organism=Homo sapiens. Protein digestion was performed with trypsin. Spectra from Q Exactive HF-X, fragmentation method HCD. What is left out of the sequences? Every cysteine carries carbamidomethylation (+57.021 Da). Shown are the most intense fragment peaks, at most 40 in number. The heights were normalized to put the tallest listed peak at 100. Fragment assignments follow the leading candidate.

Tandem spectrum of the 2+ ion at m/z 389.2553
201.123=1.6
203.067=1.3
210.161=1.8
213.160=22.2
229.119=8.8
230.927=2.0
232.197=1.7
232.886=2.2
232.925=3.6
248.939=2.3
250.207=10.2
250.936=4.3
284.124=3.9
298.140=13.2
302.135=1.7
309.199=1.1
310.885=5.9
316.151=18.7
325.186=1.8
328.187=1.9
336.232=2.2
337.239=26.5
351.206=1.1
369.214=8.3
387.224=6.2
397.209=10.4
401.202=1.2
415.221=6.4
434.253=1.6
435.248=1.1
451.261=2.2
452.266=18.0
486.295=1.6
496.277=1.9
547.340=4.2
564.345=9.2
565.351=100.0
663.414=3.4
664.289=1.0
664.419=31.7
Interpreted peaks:
mz,ion
565.351,y5
664.419,y6
337.239,y3
213.160,b2
316.151,int LDS
452.266,y4
298.140,int LDS-H2O
250.207,y2
229.119,int LD
415.221,int VLDS
547.340,y5-H2O
284.124,int DSV-H2O
328.187,int VLD
302.135,int DSV
232.197,y2-H2O
434.253,y4-H2O
201.123,int LD-CO
203.067,int DS
Matches:
  LVLDSVK(+4): 0.99
Molecular formula: C35H60[2H]4N8O11
Cleavages seen: 5 of 6
From protein: Tubulin-specific chaperone A (TBCA, O75347)
Location: 99-105
Order not shown by the fragments: V6-K7